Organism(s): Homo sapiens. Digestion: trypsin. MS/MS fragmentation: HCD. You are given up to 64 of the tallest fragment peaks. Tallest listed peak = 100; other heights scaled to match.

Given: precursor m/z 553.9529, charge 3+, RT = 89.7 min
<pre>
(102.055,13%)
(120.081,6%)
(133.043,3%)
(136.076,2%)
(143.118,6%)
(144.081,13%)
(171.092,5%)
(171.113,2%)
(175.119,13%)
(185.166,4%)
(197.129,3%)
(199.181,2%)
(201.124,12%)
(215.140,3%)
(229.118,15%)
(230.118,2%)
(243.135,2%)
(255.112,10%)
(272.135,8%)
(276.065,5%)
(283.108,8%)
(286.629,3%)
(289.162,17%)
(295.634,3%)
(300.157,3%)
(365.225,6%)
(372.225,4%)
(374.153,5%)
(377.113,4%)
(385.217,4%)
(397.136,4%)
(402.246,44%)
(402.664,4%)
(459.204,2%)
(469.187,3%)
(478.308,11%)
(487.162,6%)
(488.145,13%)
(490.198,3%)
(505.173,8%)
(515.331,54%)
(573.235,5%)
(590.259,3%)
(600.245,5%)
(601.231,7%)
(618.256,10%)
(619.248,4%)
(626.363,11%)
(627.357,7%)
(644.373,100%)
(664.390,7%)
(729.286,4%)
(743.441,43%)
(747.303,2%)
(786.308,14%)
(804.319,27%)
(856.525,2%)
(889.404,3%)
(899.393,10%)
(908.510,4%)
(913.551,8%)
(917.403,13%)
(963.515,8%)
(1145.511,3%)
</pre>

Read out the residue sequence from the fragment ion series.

At charge 3+, a precursor m/z of 553.9529 gives a neutral mass of 1658.837 Da.

y ladder, read from the C-terminal end, beginning with water plus a proton (19.018):
y1 175.119: +156.101 = R
y2 289.162: +114.043 = N
y3 402.246: +113.084 = L/I
y4 515.331: +113.085 = L/I
y5 644.373: +129.042 = E
y6 743.441: +99.068 = V
y7 856.525: +113.084 = L/I
y8 913.551: +57.026 = G
From the last y ion up to MH+: 746.29 = a stretch of undetermined residues

b series, reading in from the N-terminus, initial value a proton (1.007):
b ion 505.173: +504.166 = a stretch of undetermined residues
b ion 618.256: +113.083 = L/I
b ion 747.303: +129.047 = E
b ion 804.319: +57.016 = G
b ion 917.403: +113.084 = L/I
b ion 1145.511: +228.108 = a gap that may be D + L/I, or E + V, or M + P (this step gives no order)

Reading, N- to C-terminus: (504.166 Da)LEGLVELLNR (unresolved stretches are given as masses). L is written for L/I.

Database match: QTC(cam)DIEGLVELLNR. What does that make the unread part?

504.166 = QTC(cam)D (calculated 504.164)
Its calculated mass is 1658.830 Da, and the precursor gives 1658.837.

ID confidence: near certain
Marked peaks:
102.06	imm E
133.04	imm C(cam)
143.12	internal-GL-28
171.11	internal-GL
175.12	y1
201.12	internal-DI-28
215.14	internal-IE-28
229.12	internal-DI
243.14	internal-IE
272.14	y2-17
276.07	internal-C(cam)D
289.16	y2
300.16	internal-IEG
372.23	y6^2
377.11	internal-TC(cam)D
385.22	y3-17
402.25	y3
487.16	b4-18
488.15	b4-17
490.20	internal-TC(cam)DI
505.17	b4
515.33	y4
590.26	a5
600.25	b5-18
601.23	b5-17
618.26	b5
626.36	y5-18
644.37	y5
729.29	b6-18
743.44	y6
747.30	b6
786.31	b7-18
804.32	b7
856.53	y7
889.40	a8
899.39	b8-18
913.55	y8
917.40	b8
1145.51	b10